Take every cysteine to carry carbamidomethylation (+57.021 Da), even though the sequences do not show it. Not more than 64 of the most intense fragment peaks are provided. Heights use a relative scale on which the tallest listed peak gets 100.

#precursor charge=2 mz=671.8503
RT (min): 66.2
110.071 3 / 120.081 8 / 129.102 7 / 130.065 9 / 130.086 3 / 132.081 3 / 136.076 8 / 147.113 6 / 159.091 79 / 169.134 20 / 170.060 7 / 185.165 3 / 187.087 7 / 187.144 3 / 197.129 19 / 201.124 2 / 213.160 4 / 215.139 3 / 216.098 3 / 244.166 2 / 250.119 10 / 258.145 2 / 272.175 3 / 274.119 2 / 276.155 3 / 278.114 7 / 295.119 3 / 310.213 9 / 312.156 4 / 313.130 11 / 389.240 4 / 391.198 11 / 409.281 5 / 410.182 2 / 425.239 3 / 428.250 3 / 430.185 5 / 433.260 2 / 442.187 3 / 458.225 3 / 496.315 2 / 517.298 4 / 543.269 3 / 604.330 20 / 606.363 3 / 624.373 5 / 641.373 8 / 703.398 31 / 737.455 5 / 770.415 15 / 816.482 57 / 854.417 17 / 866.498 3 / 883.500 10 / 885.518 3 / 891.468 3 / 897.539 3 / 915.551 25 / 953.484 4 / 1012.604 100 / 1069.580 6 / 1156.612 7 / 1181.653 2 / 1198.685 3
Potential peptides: {"WSWIEGGIAAPR": 0.99}
Molecular formula: C63H91N17O16
Calculated monoisotopic mass: 1341.6830 Da
Mass error: +2.3 ppm
Matched intensity: 21%
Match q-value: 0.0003
Observed mass: 1341.686 Da
Residues whose order the peaks leave open: G6-A10, P11-R12
What each peak is:
272.175 y2
641.373 y7
770.415 y8
883.500 y9
1069.580 y10
1156.612 y11
274.119 b2
442.187 b3-H2O
159.091 imm(W)

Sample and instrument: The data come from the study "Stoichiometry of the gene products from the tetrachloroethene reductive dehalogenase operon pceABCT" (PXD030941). Peptides were generated by digestion with trypsin. Mass spectrometer: Orbitrap Exploris 480.